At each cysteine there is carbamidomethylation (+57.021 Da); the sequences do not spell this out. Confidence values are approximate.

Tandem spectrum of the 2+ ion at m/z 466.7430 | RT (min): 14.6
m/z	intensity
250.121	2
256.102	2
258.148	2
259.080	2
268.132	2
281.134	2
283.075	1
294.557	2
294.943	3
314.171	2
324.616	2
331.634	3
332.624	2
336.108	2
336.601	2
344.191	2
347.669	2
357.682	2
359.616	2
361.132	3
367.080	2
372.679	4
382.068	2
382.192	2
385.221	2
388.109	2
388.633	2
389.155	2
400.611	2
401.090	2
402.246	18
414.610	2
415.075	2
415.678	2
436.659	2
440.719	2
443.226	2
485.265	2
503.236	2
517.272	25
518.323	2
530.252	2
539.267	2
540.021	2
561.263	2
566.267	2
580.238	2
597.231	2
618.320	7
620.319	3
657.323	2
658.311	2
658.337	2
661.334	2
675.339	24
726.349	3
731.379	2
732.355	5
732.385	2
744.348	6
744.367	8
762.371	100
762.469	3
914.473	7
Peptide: GISGTDGGLR
Certainty: 99%
Elemental formula: C37H65N13O15 | Monoisotopic mass: 931.4723 Da | Mass error: -0.9 ppm | Share of listed intensity explained: 62% | Backbone bonds with an ion: 5 of 9 | Source protein: CHASE2 membrane receptor (CCNA_00635, A0A0H3C5X1) | Residues: 380-389 | Species: Caulobacter vibrioides
Labelled peaks:
* 402.246 = y4+
* 517.272 = y5+ +D
* 618.320 = y6+ +T
* 675.339 = y7+ +G
* 762.371 = y8+ +S
* 258.148 = b3+ +GIS
* 385.221 = y4-NH3+
* 657.323 = y7-H2O+
* 658.311 = y7-NH3+
* 744.367 = y8-H2O+
* 361.132 = int. SGTD

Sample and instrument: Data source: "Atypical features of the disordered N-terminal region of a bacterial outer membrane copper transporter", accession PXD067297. Source species: Caulobacter vibrioides NA1000. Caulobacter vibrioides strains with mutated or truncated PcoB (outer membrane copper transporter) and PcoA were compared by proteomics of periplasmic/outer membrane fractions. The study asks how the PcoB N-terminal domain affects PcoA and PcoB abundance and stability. Experimental condition: strain: NA1000; medium: PYE. Protease: trypsin. Instrument = timsTOF Pro.